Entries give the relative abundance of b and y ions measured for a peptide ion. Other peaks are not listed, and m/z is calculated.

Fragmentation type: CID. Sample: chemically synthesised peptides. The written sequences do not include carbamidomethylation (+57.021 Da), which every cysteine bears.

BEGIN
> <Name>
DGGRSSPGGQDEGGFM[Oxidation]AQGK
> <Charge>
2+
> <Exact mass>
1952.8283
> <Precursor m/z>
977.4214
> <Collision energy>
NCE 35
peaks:
332.193	15 (y3)
386.178	29 (b4)
403.230	39 (y4)
450.202	1 (b10++)
473.210	20 (b5)
528.227	1 (y10++)
550.265	19 (y5)
560.242	115 (b6)
572.237	4 (b12++)
592.256	1 (y11++)
600.747	2 (b13++)
620.767	1 (y12++)
629.258	3 (b14++)
649.278	1 (y13++)
657.295	10 (b7)
697.334	25 (y6)
697.804	25 (y14++)
702.792	5 (b15++)
714.317	28 (b8)
754.355	22 (y7)
771.338	27 (b9)
776.310	8 (b16++)
784.836	8 (y16++)
811.377	115 (y8)
811.829	115 (b17++)
862.886	10 (y17++)
875.858	20 (b18++)
891.397	23 (y18++)
899.397	117 (b10)
919.908	1000 (y19++)
940.419	238 (y9)
1014.424	372 (b11)
1055.446	34 (y10)
1143.466	184 (b12)
1183.505	5 (y11)
1200.488	43 (b13)
1240.526	19 (y12)
1257.509	41 (b14)
1297.548	17 (y13)
1394.600	112 (y14)
1404.578	66 (b15)
1481.633	22 (y15)
1551.613	39 (b16)
1568.665	15 (y16)
1622.650	42 (b17)
1750.708	28 (b18)
1807.730	3 (b19)
END

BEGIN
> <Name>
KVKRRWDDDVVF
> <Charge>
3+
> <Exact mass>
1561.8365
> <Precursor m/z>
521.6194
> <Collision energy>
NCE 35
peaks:
166.086	60 (y1)
228.171	1 (b2)
265.155	16 (y2)
334.738	1 (b5++)
356.266	2 (b3)
364.223	1 (y3)
427.777	2 (b6++)
479.250	2 (y4)
485.291	20 (b7++)
512.367	28 (b4)
542.804	13 (b8++)
594.277	3 (y5)
600.318	26 (b9++)
604.296	2 (y9++)
649.852	217 (b10++)
668.344	4 (y10++)
668.468	4 (b5)
699.386	1000 (b11++)
709.304	2 (y6)
717.878	11 (y11++)
854.547	1 (b6)
895.383	1 (y7)
1051.484	1 (y8)
END

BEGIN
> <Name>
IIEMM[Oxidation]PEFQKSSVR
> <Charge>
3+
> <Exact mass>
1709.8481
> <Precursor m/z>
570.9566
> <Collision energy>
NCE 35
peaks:
175.119	4 (y1)
181.113	1 (y3++)
227.175	68 (b2)
274.187	1 (y2)
288.677	3 (y5++)
356.218	20 (b3)
361.219	3 (y3)
426.240	6 (y7++)
448.251	3 (y4)
487.258	10 (b4)
539.288	77 (y9++)
576.346	2 (y5)
612.806	32 (y10++)
632.309	2 (b10++)
634.294	22 (b5)
675.825	1 (b11++)
678.326	164 (y11++)
704.405	1 (y6)
731.347	1 (b6)
742.847	1000 (y12++)
799.389	83 (y13++)
851.473	1 (y7)
860.389	5 (b7)
1007.458	1 (b8)
1077.569	2 (y9)
1135.516	1 (b9)
END

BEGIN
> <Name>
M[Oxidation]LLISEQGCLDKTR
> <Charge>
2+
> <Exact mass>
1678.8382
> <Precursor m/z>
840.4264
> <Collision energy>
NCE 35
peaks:
261.127	119 (b2)
276.167	39 (y2)
374.211	382 (b3)
404.262	337 (y3)
425.216	8 (y7++)
487.295	73 (b4)
489.245	12 (y8++)
519.289	100 (y4)
553.767	22 (y9++)
574.327	27 (b5)
597.283	113 (y10++)
632.373	70 (y5)
653.825	196 (y11++)
702.847	15 (b12++)
703.370	50 (b6)
710.367	363 (y12++)
753.371	23 (b13++)
766.909	30 (y13++)
792.403	89 (y6)
831.428	282 (b7)
849.425	304 (y7)
888.450	19 (b8)
977.483	328 (y8)
1048.480	20 (b9)
1106.526	243 (y9)
1161.564	20 (b10)
1193.558	1000 (y10)
1276.591	113 (b11)
1306.642	393 (y11)
1404.686	20 (b12)
1419.726	90 (y12)
1505.734	37 (b13)
1532.810	9 (y13)
END